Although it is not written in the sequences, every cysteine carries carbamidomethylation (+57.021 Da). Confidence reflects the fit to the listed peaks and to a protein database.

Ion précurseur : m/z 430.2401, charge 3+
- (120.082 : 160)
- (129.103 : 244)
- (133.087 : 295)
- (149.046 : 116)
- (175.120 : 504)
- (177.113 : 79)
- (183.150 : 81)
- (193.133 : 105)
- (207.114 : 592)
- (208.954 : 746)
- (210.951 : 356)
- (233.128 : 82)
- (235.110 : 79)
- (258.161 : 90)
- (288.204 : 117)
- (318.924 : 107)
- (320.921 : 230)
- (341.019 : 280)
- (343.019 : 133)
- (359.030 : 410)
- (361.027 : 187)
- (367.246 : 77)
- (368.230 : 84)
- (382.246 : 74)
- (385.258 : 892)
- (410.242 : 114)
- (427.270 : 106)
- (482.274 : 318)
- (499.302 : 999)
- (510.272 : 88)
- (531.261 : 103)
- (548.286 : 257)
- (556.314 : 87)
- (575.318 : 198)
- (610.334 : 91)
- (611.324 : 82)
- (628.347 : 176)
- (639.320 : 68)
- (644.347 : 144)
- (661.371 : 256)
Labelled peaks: 175.120 y1; 288.204 y2; 385.258 y3; 193.133 y3++; 499.302 y4; 628.347 y5; 235.110 b2; 548.286 b5; 661.371 b6; 367.246 y3-H2O; 368.230 y3-NH3; 482.274 y4-NH3; 610.334 y5-H2O; 611.324 y5-NH3; 531.261 b5-NH3; 644.347 b6-NH3; 207.114 a2; 427.270 int(KANL); 120.082 imm(F)
Sequences that fit: {"SFKANLENPIR": "99%"}
Modified residues: none; Elemental formula: C57H93N17O17; Theoretical neutral mass: 1287.6935 Da; Mass error: +3.8 ppm; Share of listed intensity explained: 56%; Species: Homo sapiens; Order not fixed by the main ion series: S1-F2, K3-N5

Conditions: Sample source (organism): Homo sapiens. The digest was prepared with trypsin. Note that fragmentation was by HCD.